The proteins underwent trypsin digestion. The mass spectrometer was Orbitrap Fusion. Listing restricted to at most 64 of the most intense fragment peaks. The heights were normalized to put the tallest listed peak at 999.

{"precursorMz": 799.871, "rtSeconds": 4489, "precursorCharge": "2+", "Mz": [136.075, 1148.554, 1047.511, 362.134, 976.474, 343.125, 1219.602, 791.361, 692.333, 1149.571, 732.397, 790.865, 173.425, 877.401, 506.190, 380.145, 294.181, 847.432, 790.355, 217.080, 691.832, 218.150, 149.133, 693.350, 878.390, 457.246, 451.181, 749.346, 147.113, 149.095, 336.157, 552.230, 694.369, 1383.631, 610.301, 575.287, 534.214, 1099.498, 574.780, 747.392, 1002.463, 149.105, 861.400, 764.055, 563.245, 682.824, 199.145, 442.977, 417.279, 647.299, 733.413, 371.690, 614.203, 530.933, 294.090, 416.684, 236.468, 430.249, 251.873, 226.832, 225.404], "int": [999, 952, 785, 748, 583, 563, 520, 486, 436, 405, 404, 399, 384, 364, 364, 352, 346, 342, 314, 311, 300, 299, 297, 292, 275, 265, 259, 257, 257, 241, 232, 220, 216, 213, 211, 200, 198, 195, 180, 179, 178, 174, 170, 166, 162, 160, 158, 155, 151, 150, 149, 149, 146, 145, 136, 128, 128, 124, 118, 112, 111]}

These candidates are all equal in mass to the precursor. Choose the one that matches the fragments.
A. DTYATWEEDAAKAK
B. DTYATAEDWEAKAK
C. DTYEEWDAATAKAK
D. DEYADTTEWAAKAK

Answer B: DTYATAEDWEAKAK.

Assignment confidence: confident
Peak annotations: immonium Y at 136.08; y1 at 147.11; b2 at 217.08; y2 at 218.15; int. TYA at 336.16; b3-H2O at 362.13; b3 at 380.15; y4 at 417.28; b4 at 451.18; b5-H2O at 534.21; b5 at 552.23; y10^2 at 574.78; y10^2 13C at 575.29; y11^2 at 610.30; y12-H2O^2 at 682.82; y12^2 at 691.83; y12^2 13C at 692.33; y6 at 732.40; parent-H2O^2 at 790.87; parent-NH3^2 at 791.36; y7 at 847.43; y8 at 976.47; y9 at 1047.51; y10 at 1148.55; y11 at 1219.60